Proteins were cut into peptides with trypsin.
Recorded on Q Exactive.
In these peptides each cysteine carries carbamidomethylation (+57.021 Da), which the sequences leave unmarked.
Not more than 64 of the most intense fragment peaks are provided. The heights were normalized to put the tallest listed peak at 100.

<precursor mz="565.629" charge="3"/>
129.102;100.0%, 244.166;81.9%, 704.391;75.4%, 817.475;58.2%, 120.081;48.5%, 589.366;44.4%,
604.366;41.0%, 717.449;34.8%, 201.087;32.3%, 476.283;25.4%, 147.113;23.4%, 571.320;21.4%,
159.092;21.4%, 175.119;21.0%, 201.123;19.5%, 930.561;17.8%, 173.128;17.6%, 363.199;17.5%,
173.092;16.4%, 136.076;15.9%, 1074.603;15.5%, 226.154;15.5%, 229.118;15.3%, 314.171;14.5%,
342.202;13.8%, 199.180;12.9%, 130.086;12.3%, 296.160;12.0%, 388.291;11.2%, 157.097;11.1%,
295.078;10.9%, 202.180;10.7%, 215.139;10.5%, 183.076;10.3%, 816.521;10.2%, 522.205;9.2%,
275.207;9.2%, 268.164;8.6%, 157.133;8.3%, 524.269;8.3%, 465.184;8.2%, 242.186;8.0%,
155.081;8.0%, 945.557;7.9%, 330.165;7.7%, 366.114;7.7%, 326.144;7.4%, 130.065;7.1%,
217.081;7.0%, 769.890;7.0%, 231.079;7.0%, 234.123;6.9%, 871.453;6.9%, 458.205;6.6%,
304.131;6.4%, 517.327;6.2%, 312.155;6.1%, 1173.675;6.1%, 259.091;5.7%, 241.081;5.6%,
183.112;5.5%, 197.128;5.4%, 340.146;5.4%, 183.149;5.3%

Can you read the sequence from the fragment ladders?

For the precursor at m/z 565.629 in charge state 3+, the neutral mass is 1693.865 Da.

We read the y series from the C-terminus, starting from water plus a proton (19.018):
y1 147.113: +128.095 = K
y2 275.207: +128.094 = K
y3 388.291: +113.084 = L/I
y4 517.327: +129.036 = E
y5 604.366: +87.039 = S
y6 717.449: +113.083 = L/I
y7 816.521: +99.072 = V
y8 945.557: +129.036 = E
y9 1074.603: +129.046 = E
y10 1173.675: +99.072 = V
End of the y ladder to MH+: 521.20 = an unread stretch

b ladder from the N-terminus, baseline proton = 1.007:
b ion 157.097: +156.090 = possibly R, or G + V (order not shown)
b ion 304.131: +147.034 = M(+15.99)
b ion 522.205: +218.074 = possibly A + M(+15.99), or M + S (order not shown)

Sequence with mass gaps: <gap 156.090>M[Oxidation]<gap 218.074>VEEVLSELKK. L is written for L/I.

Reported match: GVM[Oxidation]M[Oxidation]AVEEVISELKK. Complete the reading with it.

- GV: calculated 156.090, observed 156.090
- M[Oxidation]A: calculated 218.073, observed 218.074
Its calculated mass is 1693.863 Da, and the precursor gives 1693.865.

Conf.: 99%
Marked peaks:
ion	m/z
a2+	129.102
y5+	604.366
y6+	717.449
y1+	147.113
y9+	1074.603
internal-EVI	342.202
y1-NH3+	130.086
y3+	388.291
b2+	157.097
y7+	816.521
b5+	522.205
y2+	275.207
internal-VM[Oxidation]M[Oxidation]A	465.184
y8+	945.557
internal-ISE	330.165
internal-M[Oxidation]M[Oxidation]A	366.114
y13++	769.890
b5-CH4SO+	458.205
b3+	304.131
y4+	517.327
internal-ISE-H2O	312.155
y10+	1173.675
Probably co-isolated: EAILDLITSR, charge 2, m/z 565.82; its peaks: y1+ 175.119, b2+ 201.087, b3+ 314.171, y3+ 363.199, y4+ 476.283, y5+ 589.366, y6+ 704.391, y7+ 817.475, y8+ 930.561